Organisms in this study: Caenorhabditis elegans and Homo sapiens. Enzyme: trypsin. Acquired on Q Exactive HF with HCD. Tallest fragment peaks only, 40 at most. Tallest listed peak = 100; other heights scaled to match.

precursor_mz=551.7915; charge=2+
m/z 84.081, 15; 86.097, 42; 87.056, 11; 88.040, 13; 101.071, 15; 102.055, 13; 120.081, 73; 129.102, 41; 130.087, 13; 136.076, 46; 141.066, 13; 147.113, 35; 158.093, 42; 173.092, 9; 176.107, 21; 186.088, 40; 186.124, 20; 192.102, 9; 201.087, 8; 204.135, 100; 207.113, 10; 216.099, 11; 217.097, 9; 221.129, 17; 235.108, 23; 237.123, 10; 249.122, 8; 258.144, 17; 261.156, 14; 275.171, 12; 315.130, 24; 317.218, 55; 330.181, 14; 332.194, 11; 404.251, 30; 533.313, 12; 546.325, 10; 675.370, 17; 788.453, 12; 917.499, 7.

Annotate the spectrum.
86.10	Imm-L/I
158.09	a(2)
129.10	y(1)-H2O
186.09	b(2)
147.11	y(1)
315.13	b(3)
258.14	y(2)-NH3
675.37	y(6)
101.07	Imm-Q
84.08	Imm-K-NH3
130.09	y(1)-NH3
102.06	Imm-E
275.17	y(2)
788.45	y(7)
87.06	a(1)
546.33	y(5)
917.50	y(8)

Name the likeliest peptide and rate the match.
NAEIEATVQK - high

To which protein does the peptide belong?
Actin-related protein 2/3 complex subunit 5 (arx-7, O61861, Caenorhabditis elegans), residues 88 to 97.

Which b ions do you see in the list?
b2 and b3.